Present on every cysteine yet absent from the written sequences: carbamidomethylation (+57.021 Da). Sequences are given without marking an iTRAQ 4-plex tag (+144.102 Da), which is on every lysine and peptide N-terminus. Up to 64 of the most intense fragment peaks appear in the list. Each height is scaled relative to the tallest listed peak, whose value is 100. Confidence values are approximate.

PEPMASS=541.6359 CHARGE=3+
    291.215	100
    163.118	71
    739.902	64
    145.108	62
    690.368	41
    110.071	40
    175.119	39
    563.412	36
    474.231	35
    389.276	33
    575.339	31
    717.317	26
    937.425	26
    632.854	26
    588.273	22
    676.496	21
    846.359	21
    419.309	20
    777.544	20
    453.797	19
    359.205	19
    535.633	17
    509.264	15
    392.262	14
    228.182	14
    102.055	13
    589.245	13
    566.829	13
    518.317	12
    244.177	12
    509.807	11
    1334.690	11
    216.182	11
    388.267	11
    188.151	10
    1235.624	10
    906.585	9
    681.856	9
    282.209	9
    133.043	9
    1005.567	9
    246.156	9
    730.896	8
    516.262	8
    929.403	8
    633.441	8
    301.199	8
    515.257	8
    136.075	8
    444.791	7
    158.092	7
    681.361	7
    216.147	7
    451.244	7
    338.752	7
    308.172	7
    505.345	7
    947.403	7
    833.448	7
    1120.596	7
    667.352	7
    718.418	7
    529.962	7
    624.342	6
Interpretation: VDDNEETIKK
Estimated confidence: secure, 99%
Modifications: only the fixed ones; Theoretical neutral mass: 1621.8888 Da; Error: -1.8 ppm; Matched intensity: 57%; Cleavages seen: 9 of 9; Protein's organism: Mus musculus; Measured neutral mass: 1621.886 Da; Order not shown by the fragments: none
Assigned peaks: y1 = 291.22; cleaved tag = 145.11; y9 2+ = 690.37; y2 = 563.41; b3 = 474.23; y4 2+ = 389.28; y7 2+ = 575.34; b5 = 717.32; y8 2+ = 632.85; b4 = 588.27; y3 = 676.50; b6 = 846.36; y4 = 777.54; y5 2+ = 453.80; b2 = 359.21; precursor-H2O 3+ = 535.63; immonium E = 102.06; y7-NH3 2+ = 566.83; y6 2+ = 518.32; b1 = 244.18; y6-NH3 2+ = 509.81; a1 = 216.18; y5 = 906.59; y9-NH3 2+ = 681.86; y2 2+ = 282.21; b7-H2O = 929.40; y5-H2O 2+ = 444.79; y9-H2O 2+ = 681.36; y3 2+ = 338.75; b7 = 947.40; y8-NH3 2+ = 624.34

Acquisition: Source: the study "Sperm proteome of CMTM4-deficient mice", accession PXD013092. This sample is of Mus musculus origin. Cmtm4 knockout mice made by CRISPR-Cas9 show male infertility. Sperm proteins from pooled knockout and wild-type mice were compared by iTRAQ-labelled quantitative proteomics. Recorded for this sample: material: sperm; itraq mix: Cmtm4 knockout and wild type. Proteins were cut into peptides with trypsin. Spectra from Q Exactive.